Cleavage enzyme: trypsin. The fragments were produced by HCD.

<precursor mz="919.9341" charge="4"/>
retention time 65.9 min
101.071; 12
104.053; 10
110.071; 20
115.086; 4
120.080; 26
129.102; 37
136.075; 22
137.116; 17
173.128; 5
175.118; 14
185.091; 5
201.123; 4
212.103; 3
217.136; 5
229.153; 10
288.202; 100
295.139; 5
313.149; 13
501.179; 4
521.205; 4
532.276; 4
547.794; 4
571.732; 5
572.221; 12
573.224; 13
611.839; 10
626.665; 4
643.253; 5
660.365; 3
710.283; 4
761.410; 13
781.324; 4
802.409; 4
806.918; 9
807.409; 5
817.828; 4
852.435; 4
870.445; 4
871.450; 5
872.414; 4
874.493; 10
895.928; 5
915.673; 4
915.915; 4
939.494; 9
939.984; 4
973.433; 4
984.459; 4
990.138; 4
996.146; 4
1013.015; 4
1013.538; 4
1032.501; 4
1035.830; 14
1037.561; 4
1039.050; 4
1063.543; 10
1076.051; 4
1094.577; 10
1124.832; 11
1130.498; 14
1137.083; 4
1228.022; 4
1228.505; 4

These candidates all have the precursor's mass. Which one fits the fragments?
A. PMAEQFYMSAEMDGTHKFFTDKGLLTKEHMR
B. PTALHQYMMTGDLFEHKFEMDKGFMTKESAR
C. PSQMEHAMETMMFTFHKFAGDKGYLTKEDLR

C
Matching b and y ions: 2 for A, 1 for B and 25 for C.

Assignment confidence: very high
Fragment matches: 101.071 = immonium Q, 104.053 = immonium M, 110.071 = immonium H, 120.080 = immonium F, 136.075 = immonium Y, 175.118 = y1, 185.091 = b2, 288.202 = y2, 295.139 = b3-H2O, 313.149 = b3, 521.205 = b9 2+, 532.276 = y4, 547.794 = y9 2+, 571.732 = b10 2+, 573.224 = b5, 611.839 = y10 2+, 626.665 = y16 3+, 660.365 = y5, 710.283 = b6, 761.410 = y6, 781.324 = b7, 806.918 = y14 2+, 817.828 = b14-H2O 2+, 874.493 = y7, 915.673 = p-NH3 4+, 939.494 = y16 2+, 1013.015 = y17 2+, 1037.561 = y8, 1063.543 = y18 2+, 1094.577 = y9, 1130.498 = b29 3+, 1137.083 = y19 2+, 1228.022 = b21 2+